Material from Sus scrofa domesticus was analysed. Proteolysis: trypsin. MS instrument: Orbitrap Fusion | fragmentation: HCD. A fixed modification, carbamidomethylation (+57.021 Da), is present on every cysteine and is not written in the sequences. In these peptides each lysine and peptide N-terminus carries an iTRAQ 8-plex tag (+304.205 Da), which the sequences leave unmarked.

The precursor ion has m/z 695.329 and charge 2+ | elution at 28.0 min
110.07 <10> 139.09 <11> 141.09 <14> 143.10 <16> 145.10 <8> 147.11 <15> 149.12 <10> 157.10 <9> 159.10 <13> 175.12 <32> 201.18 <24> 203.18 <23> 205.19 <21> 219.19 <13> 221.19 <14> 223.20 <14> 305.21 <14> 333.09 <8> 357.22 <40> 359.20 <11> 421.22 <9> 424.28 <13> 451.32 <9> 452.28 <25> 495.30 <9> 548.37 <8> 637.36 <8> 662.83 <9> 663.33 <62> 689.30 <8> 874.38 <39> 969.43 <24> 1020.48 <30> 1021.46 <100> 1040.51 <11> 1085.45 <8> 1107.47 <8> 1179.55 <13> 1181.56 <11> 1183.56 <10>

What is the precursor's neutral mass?
The value is 1388.643 Da, the product of (m/z − 1.00728) and 2.

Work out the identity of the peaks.
- y1 +R, 175.12
- y3 +VM[+15.9949], 421.22
- b1 +F, 452.28
- b3 +GQ, 637.36
- b6 +CGD, 969.43
- y3-CH4SO, 357.22
- y6-CH4SO, 689.30
- y8-CH4SO, 874.38
- a1, 424.28
- precursor-CH4SO²⁺, 663.33

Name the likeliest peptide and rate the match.
FGQCGDVM[+15.9949]R - confident

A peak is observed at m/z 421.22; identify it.
Peak at m/z 421.22, assigned y3: the last 3 residues (VMR), charge 1+.

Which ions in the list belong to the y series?
y1 and y3.

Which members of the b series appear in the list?
b1, b3 and b6.